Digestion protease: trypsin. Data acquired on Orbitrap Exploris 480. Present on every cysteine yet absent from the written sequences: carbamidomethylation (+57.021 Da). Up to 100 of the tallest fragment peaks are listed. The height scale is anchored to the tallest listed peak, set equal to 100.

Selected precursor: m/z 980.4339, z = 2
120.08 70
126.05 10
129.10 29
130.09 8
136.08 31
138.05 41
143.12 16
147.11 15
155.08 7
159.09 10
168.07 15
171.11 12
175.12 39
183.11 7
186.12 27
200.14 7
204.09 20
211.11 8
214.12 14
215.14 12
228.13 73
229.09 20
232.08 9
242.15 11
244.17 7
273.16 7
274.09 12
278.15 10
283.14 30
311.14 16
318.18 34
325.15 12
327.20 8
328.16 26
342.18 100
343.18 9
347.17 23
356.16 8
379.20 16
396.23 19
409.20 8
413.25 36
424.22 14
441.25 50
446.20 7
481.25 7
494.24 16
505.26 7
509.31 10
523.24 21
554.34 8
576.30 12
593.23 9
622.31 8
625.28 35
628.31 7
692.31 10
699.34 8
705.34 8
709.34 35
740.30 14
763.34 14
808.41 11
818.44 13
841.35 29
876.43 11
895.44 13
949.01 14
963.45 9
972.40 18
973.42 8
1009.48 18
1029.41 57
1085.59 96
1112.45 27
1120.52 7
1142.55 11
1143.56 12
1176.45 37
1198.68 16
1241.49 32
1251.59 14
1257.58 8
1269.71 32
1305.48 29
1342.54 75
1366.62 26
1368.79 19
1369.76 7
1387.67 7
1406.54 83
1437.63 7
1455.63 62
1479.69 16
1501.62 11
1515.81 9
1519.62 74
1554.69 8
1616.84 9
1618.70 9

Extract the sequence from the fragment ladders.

Converting the precursor at m/z 980.4339 (2+) to neutral mass gives 1958.853 Da.

The y-ion series, read from the C-terminus, with a start of 19.018 (water plus a proton):
y1 175.12: +156.10 = R
y3 347.17: +172.05 = a gap that may be D + G (this step gives no order)
y4 494.24: +147.07 = F
y5 625.28: +131.04 = M
y6 740.30: +115.02 = D
y7 841.35: +101.05 = T
y8 972.40: +131.05 = M
y9 1029.41: +57.01 = G
y10 1176.45: +147.04 = M(+15.99)
y12 1406.54: +230.09 = a gap that may be E + T, or M + V (this step gives no order)
y13 1519.62: +113.08 = L/I
y14 1618.70: +99.08 = V
Delta (MH+ - last y): 341.16 = a gap that this step does not resolve

b series, reading in from the N-terminus, initial value a proton (1.007):
b2 228.13: +227.12 = a gap that may be A + R, or L/I + N, or Q + V (this step gives no order)
b3 342.18: +114.05 = N
b4 441.25: +99.07 = V

These singly charged ions give only part of the sequence: [gap 227.12]NVL[gap 230.09]M[Oxidation]GMTDMF[gap 172.05]R. Read L as L or I.

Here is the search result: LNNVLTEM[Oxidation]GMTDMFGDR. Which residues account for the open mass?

227.12 Da is LN, whose residues add up to 227.127.
230.09 Da is TE, whose residues add up to 230.090.
172.05 Da is GD, whose residues add up to 172.048.
Peptide mass: 1958.854 Da (calculated).

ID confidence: confident
Matched peaks:
m/z 342.18: b3
m/z 1406.54: y12
m/z 1342.54: y12-CH4SO
m/z 1519.62: y13
m/z 228.13: b2
m/z 120.08: immonium F
m/z 1455.63: y13-CH4SO
m/z 1029.41: y9
m/z 441.25: b4
m/z 175.12: y1
m/z 1176.45: y10
m/z 413.25: a4
m/z 625.28: y5
m/z 1241.49: y11-CH4SO
m/z 841.35: y7
m/z 1112.45: y10-CH4SO
m/z 328.16: internal NNV
m/z 347.17: y3
m/z 972.40: y8
m/z 494.24: y4
m/z 740.30: y6
m/z 424.22: b4-NH3
m/z 325.15: b3-NH3
m/z 1501.62: y13-H2O
m/z 1618.70: y14
m/z 211.11: b2-NH3
m/z 327.20: internal NVL
m/z 1554.69: y14-CH4SO
m/z 200.14: a2
Another precursor seems to contribute: GIFYLDNQNSVSVNMMK/2 at m/z 980.47, with y1 147.11, b2 171.11, y2 278.15, b3 318.18, y3 409.20, b4 481.25, y4 523.24, y5 622.31, y6 709.34, y8 895.44, y9 1009.48, y11 1251.59, y12 1366.62, y13 1479.69